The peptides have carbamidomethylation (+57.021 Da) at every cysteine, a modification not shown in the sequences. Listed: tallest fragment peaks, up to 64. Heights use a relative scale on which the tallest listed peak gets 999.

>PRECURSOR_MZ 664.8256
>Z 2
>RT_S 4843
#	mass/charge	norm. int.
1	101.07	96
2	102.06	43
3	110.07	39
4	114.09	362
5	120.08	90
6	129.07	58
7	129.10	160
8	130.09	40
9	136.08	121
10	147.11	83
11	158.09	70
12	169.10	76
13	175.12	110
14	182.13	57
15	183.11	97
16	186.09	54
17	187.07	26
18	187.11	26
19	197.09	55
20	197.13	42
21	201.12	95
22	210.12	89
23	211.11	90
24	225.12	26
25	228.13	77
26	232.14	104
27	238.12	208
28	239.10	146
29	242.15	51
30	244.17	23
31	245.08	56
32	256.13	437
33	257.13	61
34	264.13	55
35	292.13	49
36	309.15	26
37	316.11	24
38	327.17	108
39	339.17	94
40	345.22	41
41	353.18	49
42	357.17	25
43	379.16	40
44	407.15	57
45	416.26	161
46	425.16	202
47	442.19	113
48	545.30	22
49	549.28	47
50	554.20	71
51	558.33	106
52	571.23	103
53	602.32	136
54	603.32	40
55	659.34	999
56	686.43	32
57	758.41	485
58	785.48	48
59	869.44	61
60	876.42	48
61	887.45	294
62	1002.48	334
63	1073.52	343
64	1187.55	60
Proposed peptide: [Acetyl]-VNADEVGGEALGR (0.60); or something else (0.40)
Precursor neutral mass: 1327.637 Da
Marked peaks:
175.12	y1
232.14	y2
345.22	y3
416.26	y4
545.30	y5
602.32	y6
659.34	y7
758.41	y8
887.45	y9
1002.48	y10
1073.52	y11
1187.55	y12
256.13	b2
327.17	b3
442.19	b4
571.23	b5
158.09	y1-NH3
869.44	y9-H2O
238.12	b2-H2O
239.10	b2-NH3
309.15	b3-H2O
425.16	b4-NH3
554.20	b5-NH3
114.09	a1
228.13	a2
186.09	internal NA
187.07	internal AD
242.15	internal ALG
245.08	internal DE
316.11	internal ADE
102.06	E immonium

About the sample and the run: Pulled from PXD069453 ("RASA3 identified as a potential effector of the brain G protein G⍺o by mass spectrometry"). Sample organism: Mus musculus. Experimental condition: material: whole brain lysate immunoprecipitate; treatment: control IgG IP; extract: gel plug in-gel tryptic digest. The sample was digested using trypsin. The instrument in this experiment was Q Exactive Plus.